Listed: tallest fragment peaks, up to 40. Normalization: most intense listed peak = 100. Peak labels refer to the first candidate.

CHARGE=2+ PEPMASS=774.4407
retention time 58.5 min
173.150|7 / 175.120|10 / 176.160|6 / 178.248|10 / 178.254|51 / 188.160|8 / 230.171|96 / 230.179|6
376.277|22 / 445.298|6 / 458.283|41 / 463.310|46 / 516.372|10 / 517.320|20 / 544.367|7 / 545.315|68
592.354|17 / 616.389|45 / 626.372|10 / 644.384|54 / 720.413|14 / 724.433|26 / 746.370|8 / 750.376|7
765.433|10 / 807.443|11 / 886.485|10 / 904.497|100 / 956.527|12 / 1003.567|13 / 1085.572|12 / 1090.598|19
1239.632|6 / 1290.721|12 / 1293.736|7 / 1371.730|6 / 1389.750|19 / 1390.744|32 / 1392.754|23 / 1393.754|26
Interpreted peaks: [(230.171, "intact tag"), (376.277, "y1"), (445.298, "y2-H2O"), (458.283, "b1"), (463.310, "y2"), (517.320, "a2"), (545.315, "b2"), (592.354, "y3"), (616.389, "a3"), (626.372, "b3-H2O"), (644.384, "b3"), (720.413, "y4"), (765.433, "precursor-H2O^2"), (807.443, "y5"), (886.485, "y6-H2O"), (904.497, "y6"), (956.527, "b6"), (1003.567, "y7"), (1085.572, "b7"), (1090.598, "y8")]
Proposed peptides:
#1 [+229.1629]-K[+100.0160]SVPSQESK[+229.1629], 90%
Mods: a TMT 6/10/11-plex tag on the N-terminus, succinylation on K1 and a TMT 6/10/11-plex tag on K9 | Molecular formula: C61[13C]8H116N14[15N]2O23 | Precursor mass error: +3.9 ppm | Explained intensity: 68% | Bond coverage: 8 of 8 | Protein match: Translation initiation factor IF-2 (infB, Q24UI6) | Measured neutral mass: 1546.867 Da | Stretches of unproven order: none

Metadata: Sample species: Desulfitobacterium hafniense DCB-2. The digest was prepared with trypsin. Instrument = Orbitrap Fusion Lumos; fragmentation = HCD.